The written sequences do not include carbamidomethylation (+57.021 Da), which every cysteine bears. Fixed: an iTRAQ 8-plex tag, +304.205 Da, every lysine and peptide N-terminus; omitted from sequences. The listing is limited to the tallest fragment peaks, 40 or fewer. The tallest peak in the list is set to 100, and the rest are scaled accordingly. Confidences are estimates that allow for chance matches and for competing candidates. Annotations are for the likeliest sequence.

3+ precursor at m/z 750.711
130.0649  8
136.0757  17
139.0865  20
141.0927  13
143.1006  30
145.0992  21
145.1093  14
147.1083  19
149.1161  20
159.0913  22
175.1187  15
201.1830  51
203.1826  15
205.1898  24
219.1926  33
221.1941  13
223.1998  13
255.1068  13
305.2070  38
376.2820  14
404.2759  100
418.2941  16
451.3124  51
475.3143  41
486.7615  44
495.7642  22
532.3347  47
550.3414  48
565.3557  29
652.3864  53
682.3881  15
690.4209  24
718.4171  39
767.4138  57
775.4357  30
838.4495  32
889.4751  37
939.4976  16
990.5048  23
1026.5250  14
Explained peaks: y1 +K = 451.3124; y2 +N = 565.3557; y3 +S = 652.3864; y4 +D = 767.4138; y5 +A = 838.4495; y6 +T = 939.4976; y7 +S = 1026.5250; b1 +V = 404.2759; b2 +A = 475.3143; b3 +G = 532.3347; b4 +W = 718.4171; b5 +G = 775.4357; b6 +N = 889.4751; a1 = 376.2820; a4 = 690.4209; imm(W) = 159.0913
Best match: VAGWGNTM[Oxidation]SSTADSNK - confident, 99%
Bond coverage: 13 of 15 | Measured neutral mass: 2249.111 Da

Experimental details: Protease: trypsin. Measurements were performed with Q Exactive as the instrument.